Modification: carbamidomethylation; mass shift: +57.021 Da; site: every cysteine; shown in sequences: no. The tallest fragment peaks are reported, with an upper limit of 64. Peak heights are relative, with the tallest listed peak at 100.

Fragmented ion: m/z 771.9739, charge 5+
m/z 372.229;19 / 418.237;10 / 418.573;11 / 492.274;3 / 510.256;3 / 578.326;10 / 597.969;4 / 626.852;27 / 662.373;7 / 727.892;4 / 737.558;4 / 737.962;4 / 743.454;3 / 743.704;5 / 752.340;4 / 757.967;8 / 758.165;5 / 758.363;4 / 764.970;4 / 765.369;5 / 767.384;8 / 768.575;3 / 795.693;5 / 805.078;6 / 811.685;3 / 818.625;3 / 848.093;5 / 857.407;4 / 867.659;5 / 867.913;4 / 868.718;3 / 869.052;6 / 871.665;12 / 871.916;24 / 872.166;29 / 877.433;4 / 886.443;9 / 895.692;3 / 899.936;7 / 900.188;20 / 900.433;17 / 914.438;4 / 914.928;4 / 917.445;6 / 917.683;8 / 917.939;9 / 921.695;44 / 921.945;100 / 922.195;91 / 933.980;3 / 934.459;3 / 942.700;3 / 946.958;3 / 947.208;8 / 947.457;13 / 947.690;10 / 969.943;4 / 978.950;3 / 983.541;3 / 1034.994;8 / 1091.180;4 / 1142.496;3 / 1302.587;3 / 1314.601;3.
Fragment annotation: y6 (743.454) | y6²⁺ (372.229) | y10²⁺ (578.326) | y11²⁺ +P (626.852) | y11³⁺ (418.237) | y12²⁺ +A (662.373) | y13²⁺ +M (727.892) | y19³⁺ (743.704) | y20³⁺ +A (767.384) | y21³⁺ +L (805.078) | y22³⁺ +E (848.093) | y23³⁺ +D (886.443) | y32⁵⁺ (737.558) | b20³⁺ (752.340) | b23²⁺ +FMA (1302.587) | b23³⁺ (868.718) | precursor-NH3⁵⁺ (768.575) | y11³⁺ 13C (418.573) | b23³⁺ 13C (869.052)
Matches:
#1 ATSLGRPEEEEDELAHRCSSFMAPPVTDLGELRR | high
Modifications: only the fixed ones
Theoretical neutral mass: 3854.8316 Da
Mass error: +0.4 ppm
Matched intensity: 22%
Backbone bonds with an ion: 12 of 33
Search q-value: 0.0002
Protein: Oxygen-dependent coproporphyrinogen-III oxidase, mitochondrial (CPOX, P36551)
Location: 110-143
Taxon: Homo sapiens
Measured neutral mass: 3854.833 Da
Residues whose order the peaks leave open: A1-T2, S3-E11, H16-S20, P25-D28, L29-R34

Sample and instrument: Organisms in this study: Homo sapiens and Mus musculus. Proteins were proteolysed with trypsin. Instrument: Q Exactive.